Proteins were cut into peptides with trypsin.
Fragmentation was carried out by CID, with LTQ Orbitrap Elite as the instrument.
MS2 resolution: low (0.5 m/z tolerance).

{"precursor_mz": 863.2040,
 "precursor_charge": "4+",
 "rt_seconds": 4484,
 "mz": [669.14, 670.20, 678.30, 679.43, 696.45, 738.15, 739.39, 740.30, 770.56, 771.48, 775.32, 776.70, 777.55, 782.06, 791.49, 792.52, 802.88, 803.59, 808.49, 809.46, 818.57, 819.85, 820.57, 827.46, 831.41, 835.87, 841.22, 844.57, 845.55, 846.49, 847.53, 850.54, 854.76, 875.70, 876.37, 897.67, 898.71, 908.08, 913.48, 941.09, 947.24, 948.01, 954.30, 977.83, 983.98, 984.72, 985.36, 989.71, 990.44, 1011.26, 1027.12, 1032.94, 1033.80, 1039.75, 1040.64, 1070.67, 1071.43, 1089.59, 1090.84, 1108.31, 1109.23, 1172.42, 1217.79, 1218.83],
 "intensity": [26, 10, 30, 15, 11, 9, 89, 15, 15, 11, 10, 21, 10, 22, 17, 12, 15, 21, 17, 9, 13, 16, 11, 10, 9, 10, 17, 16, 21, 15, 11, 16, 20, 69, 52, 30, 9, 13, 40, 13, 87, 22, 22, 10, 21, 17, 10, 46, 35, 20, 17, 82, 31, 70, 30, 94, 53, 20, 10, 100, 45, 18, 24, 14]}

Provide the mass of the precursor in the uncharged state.
3448.787 Da, from (m/z − 1.00728) × 4.

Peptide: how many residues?
The peptide is 30 residues long.

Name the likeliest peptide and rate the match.
QLLEQTLPAIKHGNILEIAQRENEATC[+57.0215]FGR 99%

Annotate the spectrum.
| m/z | ion |
|---|---|
| 1108.31 | y(19)++ or y(29)+++ |
| 739.39 | y(19)+++ |
| 1039.75 | y(18)++ |
| 875.70 | y(23)+++ |
| 989.71 | y(26)+++ |
| 913.48 | y(24)+++ |
| 897.67 | y(15)++ |
| 954.30 | y(8) or y(16)++ |
| 1089.59 | b(10)-H2O |
| 1011.26 | y(17)++ |
| 1172.42 | y(20)++ |
| 808.49 | b(7)-H2O |
| 809.46 | b(7)-H2O isotope |

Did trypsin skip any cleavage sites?
2 skipped, after K11 and R21.